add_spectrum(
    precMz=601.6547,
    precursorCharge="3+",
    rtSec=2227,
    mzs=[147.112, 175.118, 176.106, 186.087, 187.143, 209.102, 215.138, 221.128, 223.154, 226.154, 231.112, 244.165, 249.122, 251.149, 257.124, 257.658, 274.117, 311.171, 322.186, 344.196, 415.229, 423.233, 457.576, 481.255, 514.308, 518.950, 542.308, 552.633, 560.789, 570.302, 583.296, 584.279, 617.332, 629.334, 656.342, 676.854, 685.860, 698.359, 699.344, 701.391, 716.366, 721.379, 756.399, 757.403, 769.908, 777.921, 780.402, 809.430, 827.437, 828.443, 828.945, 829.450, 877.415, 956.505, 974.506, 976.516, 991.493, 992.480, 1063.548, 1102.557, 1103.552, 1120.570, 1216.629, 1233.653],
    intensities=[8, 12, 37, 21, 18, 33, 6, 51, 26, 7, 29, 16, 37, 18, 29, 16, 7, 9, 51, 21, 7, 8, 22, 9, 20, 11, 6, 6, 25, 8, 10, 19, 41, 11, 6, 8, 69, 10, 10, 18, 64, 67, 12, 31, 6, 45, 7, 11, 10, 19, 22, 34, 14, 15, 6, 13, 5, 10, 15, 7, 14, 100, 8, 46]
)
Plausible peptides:
1. FTLAHIGSFLSDRNPK, very high
Precursor mass error: -2.9 ppm; Share of listed intensity explained: 80%; Bonds covered: 14 of 15; Protein: Alpha-glycosyltransferase-like protein Glycosyltransferase family 4 (Fjoh_2425, A5FH65); Location: 247-262; Organism: Flavobacterium johnsoniae; Observed mass: 1801.942 Da; Order not shown by the fragments: R13-N14
Fragment assignments:
* 147.112 = y1
* 187.143 = internal TL-CO
* 209.102 = internal AH
* 215.138 = internal TL
* 221.128 = a2
* 223.154 = internal HI-CO
* 226.154 = y2-H2O
* 231.112 = b2-H2O
* 244.165 = y2
* 249.122 = b2
* 251.149 = internal HI
* 257.658 = y4++
* 322.186 = internal LAH
* 344.196 = b3-H2O
* 415.229 = y7++
* 423.233 = internal TLAH
* 481.255 = y13+++
* 514.308 = y4
* 518.950 = y14+++
* 542.308 = a5
* 552.633 = y15+++
* 560.789 = y10++
* 570.302 = b5
* 617.332 = y11++
* 629.334 = y5
* 676.854 = y12-H2O++
* 685.860 = y12++
* 698.359 = y6-H2O
* 699.344 = y6-NH3
* 716.366 = y6
* 721.379 = y13++
* 777.921 = y14++
* 780.402 = b14++
* 809.430 = b8-H2O
* 827.437 = b8
* 828.443 = y15++
* 828.945 = y15++ M+1
* 829.450 = y7
* 956.505 = b9-H2O
* 974.506 = b9
* 976.516 = y8
* 1063.548 = y9
* 1102.557 = y10-H2O
* 1103.552 = y10-NH3
* 1120.570 = y10
* 1216.629 = y11-NH3
* 1233.653 = y11

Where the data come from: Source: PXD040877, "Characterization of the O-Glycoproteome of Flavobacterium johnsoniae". The sample is from Flavobacterium johnsoniae UW101. Experimental condition: strain: UW101; extract: SDS-PAGE gel bands, trypsin digest. The digest was prepared with trypsin. Instrument = Orbitrap Fusion Lumos.